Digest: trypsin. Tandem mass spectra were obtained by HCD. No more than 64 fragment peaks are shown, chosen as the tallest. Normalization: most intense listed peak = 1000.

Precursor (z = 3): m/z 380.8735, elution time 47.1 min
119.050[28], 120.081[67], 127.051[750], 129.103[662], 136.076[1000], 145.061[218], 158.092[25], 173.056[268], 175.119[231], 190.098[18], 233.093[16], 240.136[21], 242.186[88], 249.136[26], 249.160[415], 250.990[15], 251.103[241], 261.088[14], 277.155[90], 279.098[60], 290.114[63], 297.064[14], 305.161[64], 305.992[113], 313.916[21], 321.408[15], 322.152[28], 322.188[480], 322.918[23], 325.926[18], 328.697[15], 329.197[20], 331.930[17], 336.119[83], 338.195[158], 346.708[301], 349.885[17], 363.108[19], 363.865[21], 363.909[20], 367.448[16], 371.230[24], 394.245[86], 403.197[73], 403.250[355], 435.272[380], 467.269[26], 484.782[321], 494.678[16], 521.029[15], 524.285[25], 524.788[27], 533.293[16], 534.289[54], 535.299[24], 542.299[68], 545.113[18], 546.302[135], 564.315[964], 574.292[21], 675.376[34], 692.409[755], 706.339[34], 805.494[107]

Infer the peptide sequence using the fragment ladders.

The precursor sits at m/z 380.8735 with charge 3+, so the neutral mass is 1139.599 Da.

y series, reading in from the C-terminus, initial value water plus a proton (19.018):
y1 175.119: +156.101 = R
y2 322.188: +147.069 = F
y3 435.272: +113.084 = L/I
y4 564.315: +129.043 = E
y5 692.409: +128.094 = K
y6 805.494: +113.085 = L/I
From the end of the y ladder to the whole peptide (MH+): 335.11 = residues not identified by this step

The b-ion series, read from the N-terminus, with a start of 1.007 (one proton):
b2 173.056: +172.049 = a gap consistent with D + G
b3 336.119: +163.063 = Y
b 706.339: +370.220 = residues not identified by this step
Whole peptide (MH+, less water) minus the last b ion: 416.26 = residues not identified by this step

These steps get as far as (172.049 Da)YLKELFR, leaving the gaps open. L = Leu or Ile.

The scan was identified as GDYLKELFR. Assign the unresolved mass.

- GD: calculated 172.048, observed 172.049
The peptide's calculated mass is 1139.598 Da.

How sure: 99%
Peak annotations:
120.081 → imm. F
136.076 → imm. Y
145.061 → a2
158.092 → y1-NH3
173.056 → b2
175.119 → y1
242.186 → int. LK
249.160 → int. YL-CO
251.103 → int. DY-CO
277.155 → int. YL
279.098 → int. DY
305.161 → y2-NH3
322.188 → y2
336.119 → b3
338.195 → y5-NH3++
346.708 → y5++
371.230 → int. LKE
394.245 → y6-H2O++
403.250 → y6++
435.272 → y3
484.782 → y7++
533.293 → y8-H2O++
534.289 → int. YLKE
542.299 → y8++
546.302 → y4-H2O
564.315 → y4
692.409 → y5
706.339 → b6
805.494 → y6